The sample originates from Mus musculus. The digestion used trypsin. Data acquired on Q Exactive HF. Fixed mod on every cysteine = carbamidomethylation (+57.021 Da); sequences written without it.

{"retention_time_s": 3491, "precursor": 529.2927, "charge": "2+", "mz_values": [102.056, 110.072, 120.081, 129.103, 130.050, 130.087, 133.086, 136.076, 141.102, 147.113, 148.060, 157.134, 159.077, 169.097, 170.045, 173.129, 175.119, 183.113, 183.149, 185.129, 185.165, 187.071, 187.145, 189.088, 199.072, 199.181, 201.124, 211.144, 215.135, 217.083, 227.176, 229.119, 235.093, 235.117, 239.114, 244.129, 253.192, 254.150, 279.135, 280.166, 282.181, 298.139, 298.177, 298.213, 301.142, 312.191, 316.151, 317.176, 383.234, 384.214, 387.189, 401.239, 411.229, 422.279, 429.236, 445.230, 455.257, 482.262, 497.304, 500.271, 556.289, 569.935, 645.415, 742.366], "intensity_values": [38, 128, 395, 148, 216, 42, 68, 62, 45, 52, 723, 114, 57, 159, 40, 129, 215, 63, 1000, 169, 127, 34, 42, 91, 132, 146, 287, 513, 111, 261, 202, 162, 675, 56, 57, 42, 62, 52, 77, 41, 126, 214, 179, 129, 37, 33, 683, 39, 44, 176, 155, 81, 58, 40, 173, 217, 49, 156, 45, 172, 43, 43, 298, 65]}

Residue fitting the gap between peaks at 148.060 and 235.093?
The step is 87.033; serine (S) has residue mass 87.032 and matches it.

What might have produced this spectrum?
#1 LSDLLAPISE: confident, 98%

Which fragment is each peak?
[(148.060, "y1"), (235.093, "y2"), (445.230, "y4"), (201.124, "b2"), (316.151, "b3"), (429.236, "b4"), (130.050, "y1-H2O"), (217.083, "y2-H2O"), (183.113, "b2-H2O"), (298.139, "b3-H2O"), (411.229, "b4-H2O"), (173.129, "a2"), (401.239, "a4"), (280.166, "int(PIS-H2O)"), (282.181, "int(LAP)"), (298.177, "int(PIS)"), (298.213, "int(LLA)"), (102.056, "Imm-E")]

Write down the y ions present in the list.
y1, y2 and y4.

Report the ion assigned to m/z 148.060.
m/z 148.060 is labelled y1, which refers to the last residue (E), charge 1+.

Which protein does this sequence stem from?
Adenylyl cyclase-associated protein 1 (Cap1, P40124), residues 100 to 109.